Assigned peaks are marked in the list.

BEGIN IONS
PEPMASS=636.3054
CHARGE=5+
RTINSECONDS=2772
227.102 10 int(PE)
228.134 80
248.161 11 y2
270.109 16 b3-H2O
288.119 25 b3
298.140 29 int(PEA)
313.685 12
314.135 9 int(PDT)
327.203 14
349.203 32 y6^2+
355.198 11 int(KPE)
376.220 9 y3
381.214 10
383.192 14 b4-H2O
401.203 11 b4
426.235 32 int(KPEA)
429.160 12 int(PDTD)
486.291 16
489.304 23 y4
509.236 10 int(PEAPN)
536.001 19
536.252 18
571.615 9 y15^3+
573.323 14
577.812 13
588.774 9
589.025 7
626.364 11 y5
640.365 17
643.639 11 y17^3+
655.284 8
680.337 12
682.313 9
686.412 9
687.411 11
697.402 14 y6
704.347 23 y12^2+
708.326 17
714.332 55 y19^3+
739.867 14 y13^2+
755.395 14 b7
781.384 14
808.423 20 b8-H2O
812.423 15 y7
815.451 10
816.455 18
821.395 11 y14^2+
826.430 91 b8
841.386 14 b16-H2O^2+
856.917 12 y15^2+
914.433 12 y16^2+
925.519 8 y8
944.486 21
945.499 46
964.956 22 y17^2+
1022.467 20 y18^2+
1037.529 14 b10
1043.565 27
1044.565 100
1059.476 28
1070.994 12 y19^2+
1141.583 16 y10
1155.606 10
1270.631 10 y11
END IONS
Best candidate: ADTLKPEAPNPDTDAYAHESELDAHLQTK - 99%
Mods: none | Chemical formula: C136H209N37O51 | From protein: NADH-quinone oxidoreductase subunit D (nuoD, Q1D8S7) | Position in protein: 2-30 | Protein's organism: Myxococcus xanthus | Order taken from the database: A1-T3, K5-E7, P9-N10, S20-E21, T28-K29
Another precursor seems to contribute: VQVEELSPIEK (2+), giving 228.13 b2, 327.20 b3, 486.29 y4, 573.32 y5, 686.41 y6, 815.45 y7, 1043.57 y9

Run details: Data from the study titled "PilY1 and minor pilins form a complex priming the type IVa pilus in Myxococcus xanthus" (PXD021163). Organism of origin: Myxococcus xanthus DK 1622. Experimental condition: strain: DK1622 derivative. Proteolysis was carried out with trypsin. Instrument | Q Exactive.